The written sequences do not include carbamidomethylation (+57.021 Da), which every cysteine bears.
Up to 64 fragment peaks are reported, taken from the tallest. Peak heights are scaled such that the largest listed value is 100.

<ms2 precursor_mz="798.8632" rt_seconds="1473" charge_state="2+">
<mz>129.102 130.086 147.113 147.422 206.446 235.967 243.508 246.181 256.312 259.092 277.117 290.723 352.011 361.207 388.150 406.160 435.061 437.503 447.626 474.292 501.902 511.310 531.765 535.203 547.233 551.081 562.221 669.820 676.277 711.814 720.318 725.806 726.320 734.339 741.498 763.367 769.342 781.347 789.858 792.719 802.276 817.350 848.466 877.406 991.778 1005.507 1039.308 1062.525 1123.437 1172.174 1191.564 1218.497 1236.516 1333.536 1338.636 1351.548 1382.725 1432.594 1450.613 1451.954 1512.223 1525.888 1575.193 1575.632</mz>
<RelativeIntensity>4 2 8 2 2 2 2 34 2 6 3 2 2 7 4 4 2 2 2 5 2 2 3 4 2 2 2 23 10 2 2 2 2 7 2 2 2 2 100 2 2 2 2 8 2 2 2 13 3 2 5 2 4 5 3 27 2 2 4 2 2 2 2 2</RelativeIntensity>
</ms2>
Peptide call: EEFEGKNCEIDVK (confident)
Mods: only the fixed ones
Elemental formula: C67H105N17O26S
Calculated mass: 1595.7137 Da
Error: -1.2 ppm
Matched intensity: 85%
Neutral mass: 1595.712 Da
Order taken from the database: C8-E9
Peak labels: 789.858: p-18(2+), 246.181: y2, 1351.548: b11, 669.820: y11(2+), 1062.525: y9, 676.277: b11(2+), 147.113: y1, 877.406: y7, 361.207: y3, 734.339: y12(2+), 259.092: b2, 1191.564: y10, 1333.536: b11-18, 474.292: y4, 1450.613: b12, 535.203: b4, 129.102: y1-18, 406.160: b3, 388.150: b3-18, 1236.516: b10, 277.117: internal EF, 1123.437: b9, 1338.636: y11, 531.765: y9(2+), 763.367: y6, 1005.507: y8, 562.221: b9(2+), 1432.594: b12-18, 725.806: b12(2+), 1218.497: b10-18, 720.318: b6, 130.086: y1-17

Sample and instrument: Conditions of this sample: run type: standard. These are HCD spectra. Source: synthetic peptides.